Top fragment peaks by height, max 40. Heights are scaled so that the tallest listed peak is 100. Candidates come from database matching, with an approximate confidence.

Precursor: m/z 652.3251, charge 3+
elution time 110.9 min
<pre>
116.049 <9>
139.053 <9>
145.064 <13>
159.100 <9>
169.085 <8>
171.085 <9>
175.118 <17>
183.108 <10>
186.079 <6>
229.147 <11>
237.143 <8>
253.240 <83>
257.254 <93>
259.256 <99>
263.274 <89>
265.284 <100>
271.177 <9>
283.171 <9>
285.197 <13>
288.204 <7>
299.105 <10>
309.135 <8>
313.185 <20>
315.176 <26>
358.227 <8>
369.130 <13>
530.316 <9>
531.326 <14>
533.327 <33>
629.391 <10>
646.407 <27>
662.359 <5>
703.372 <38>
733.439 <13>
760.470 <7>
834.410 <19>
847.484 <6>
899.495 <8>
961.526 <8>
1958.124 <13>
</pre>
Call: [+304.2071]-LDLSNNC[+57.0215]MGDSGVLR (confidence 99%)
Mods: a TMTpro tag on the N-terminus and carbamidomethylation on C7
Formula: C73[13C]7H136N22[15N]2O28S2
Calculated mass: 1953.9573 Da
Mass error: -1.9 ppm
Intensity explained: 21%
Backbone bonds with an ion: 10 of 14
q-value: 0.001
Organism: Cricetulus griseus
Order not fixed by the main ion series: L1-D2, G9-D10, S11-V13
Marked peaks:
<pre>
116.049 <9> [?]
139.053 <9> [?]
145.064 <13> [?]
159.100 <9> [?]
169.085 <8> [?]
171.085 <9> [?]
175.118 <17> [y1]
183.108 <10> [?]
186.079 <6> [?]
229.147 <11> [?]
237.143 <8> [?]
253.240 <83> [?]
257.254 <93> [?]
259.256 <99> [?]
263.274 <89> [?]
265.284 <100> [?]
271.177 <9> [y2-17]
283.171 <9> [?]
285.197 <13> [?]
288.204 <7> [y2]
299.105 <10> [?]
309.135 <8> [?]
313.185 <20> [?]
315.176 <26> [?]
358.227 <8> [?]
369.130 <13> [?]
530.316 <9> [?]
531.326 <14> [y5]
533.327 <33> [b2]
629.391 <10> [?]
646.407 <27> [b3]
662.359 <5> [?]
703.372 <38> [y7]
733.439 <13> [b4]
760.470 <7> [?]
834.410 <19> [y8]
847.484 <6> [b5]
899.495 <8> [?]
961.526 <8> [b6]
1958.124 <13> [?]
</pre>

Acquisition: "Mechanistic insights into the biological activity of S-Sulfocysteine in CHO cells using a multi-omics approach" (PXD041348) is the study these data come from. This sample is of Cricetulus griseus origin. Sample conditions: run type: fraction series; strain: CHO-K1 GS; material: cells; extract: tryptic peptides, high pH reversed-phase fraction; fraction: fraction 2. Peptides were generated by digestion with trypsin. Instrument used: timsTOF Pro.